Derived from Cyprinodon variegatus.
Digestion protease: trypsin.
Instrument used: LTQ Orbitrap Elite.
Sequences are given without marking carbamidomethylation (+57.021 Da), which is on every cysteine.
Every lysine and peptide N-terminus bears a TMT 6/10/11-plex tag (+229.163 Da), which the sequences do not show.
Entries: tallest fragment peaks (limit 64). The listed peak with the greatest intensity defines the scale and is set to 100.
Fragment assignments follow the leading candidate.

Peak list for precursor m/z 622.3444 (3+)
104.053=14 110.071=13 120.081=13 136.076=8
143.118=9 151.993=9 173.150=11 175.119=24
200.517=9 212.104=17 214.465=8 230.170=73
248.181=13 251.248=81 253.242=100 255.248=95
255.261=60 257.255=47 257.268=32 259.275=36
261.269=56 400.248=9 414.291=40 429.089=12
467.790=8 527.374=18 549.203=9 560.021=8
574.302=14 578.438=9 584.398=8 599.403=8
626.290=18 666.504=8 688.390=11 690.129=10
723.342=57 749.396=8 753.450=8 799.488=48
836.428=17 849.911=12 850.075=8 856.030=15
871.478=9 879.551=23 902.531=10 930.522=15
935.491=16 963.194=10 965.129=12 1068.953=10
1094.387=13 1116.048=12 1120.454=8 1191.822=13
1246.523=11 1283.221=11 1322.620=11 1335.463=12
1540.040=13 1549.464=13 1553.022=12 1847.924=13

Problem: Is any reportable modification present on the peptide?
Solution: No, there is none to report.

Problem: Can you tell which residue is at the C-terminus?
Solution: That is arginine (R).

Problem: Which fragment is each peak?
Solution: 175.119 -> y1, 626.290 -> y5, 723.342 -> y6, 836.428 -> y7, 935.491 -> y8, 414.291 -> b2, 527.374 -> b3, 799.488 -> b6, 930.522 -> b7, 902.531 -> a7, 104.053 -> immonium M, 136.076 -> immonium Y, 230.170 -> whole tag

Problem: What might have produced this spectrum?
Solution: AIITNGMVIPNYSSR (firm, 99%)

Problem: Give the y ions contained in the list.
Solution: y1, y5, y6, y7 and y8.

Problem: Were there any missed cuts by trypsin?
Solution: Count: 0.

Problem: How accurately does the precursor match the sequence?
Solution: m/z calculated: 622.3433. Resulting error: +1.8 ppm.